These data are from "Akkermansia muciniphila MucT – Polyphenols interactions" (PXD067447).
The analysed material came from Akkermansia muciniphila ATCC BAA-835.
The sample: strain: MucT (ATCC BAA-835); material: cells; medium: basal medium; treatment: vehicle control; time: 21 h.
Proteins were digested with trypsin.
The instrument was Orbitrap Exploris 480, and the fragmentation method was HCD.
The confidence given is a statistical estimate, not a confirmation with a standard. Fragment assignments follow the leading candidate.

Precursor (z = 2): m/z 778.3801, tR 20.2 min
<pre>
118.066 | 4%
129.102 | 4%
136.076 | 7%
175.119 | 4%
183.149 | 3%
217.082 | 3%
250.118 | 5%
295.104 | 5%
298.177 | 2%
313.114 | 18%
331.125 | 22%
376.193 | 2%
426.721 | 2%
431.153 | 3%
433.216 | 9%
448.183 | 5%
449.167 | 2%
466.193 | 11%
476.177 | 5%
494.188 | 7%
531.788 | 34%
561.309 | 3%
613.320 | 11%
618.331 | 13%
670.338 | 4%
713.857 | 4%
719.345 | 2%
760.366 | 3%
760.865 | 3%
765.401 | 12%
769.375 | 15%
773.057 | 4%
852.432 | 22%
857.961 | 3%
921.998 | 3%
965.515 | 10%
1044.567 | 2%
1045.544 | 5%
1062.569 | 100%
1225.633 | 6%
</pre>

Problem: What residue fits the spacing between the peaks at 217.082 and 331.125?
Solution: Gap: 114.043 | Match: asparagine (N) | Residue mass: 114.043

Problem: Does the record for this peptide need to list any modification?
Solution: No, nothing to report.

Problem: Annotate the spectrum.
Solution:
136.076: Y immonium
175.119: y1
217.082: b2
298.177: internal PLS
313.114: b3-H2O
331.125: b3
376.193: y3
426.721: y8(2+)
433.216: y4
466.193: a4
476.177: b4-H2O
494.188: b4
531.788: y10(2+)
561.309: y5
613.320: y11(2+)
618.331: y6
670.338: y12(2+)
713.857: y13(2+)
765.401: y7
769.375: precursor-H2O(2+)
852.432: y8
965.515: y9
1044.567: y10-H2O
1045.544: y10-NH3
1062.569: y10
1225.633: y11

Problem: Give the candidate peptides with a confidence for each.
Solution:
- ESNYPLSFGKGSNR [99%]

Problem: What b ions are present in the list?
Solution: b2, b3 and b4.

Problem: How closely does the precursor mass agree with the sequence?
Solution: From the calculated m/z, 778.3786, an error of +1.9 ppm follows.